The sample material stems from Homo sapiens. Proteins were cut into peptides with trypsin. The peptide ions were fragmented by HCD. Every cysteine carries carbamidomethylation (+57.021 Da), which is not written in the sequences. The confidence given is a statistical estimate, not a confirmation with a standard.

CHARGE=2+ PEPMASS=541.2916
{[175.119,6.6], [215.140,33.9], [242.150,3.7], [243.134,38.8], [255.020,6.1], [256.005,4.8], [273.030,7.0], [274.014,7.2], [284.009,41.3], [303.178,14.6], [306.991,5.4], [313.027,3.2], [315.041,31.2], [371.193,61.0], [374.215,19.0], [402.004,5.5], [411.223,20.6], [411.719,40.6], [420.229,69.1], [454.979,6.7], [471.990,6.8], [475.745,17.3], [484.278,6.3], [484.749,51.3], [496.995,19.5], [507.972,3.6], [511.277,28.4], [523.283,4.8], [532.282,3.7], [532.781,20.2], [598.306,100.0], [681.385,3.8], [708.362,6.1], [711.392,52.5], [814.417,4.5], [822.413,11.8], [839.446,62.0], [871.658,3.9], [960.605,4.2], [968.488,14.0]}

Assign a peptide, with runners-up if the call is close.
IEQISHAQR
Assignment confidence: almost certain, 99%
Runners-up: none in contention

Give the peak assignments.
* 175.119 = y1
* 303.178 = y2
* 374.215 = y3
* 511.277 = y4
* 598.306 = y5
* 711.392 = y6
* 839.446 = y7
* 420.229 = y7++
* 968.488 = y8
* 484.749 = y8++
* 243.134 = b2
* 371.193 = b3
* 484.278 = b4
* 708.362 = b6
* 411.223 = y7-H2O++
* 411.719 = y7-NH3++
* 475.745 = y8-H2O++
* 215.140 = a2
* 532.282 = parent-H2O++
* 532.781 = parent-NH3++
* 242.150 = internal-QI

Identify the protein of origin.
Cation channel sperm-associated protein 2 (CATSPER2, Q96P56), residues 74 to 82.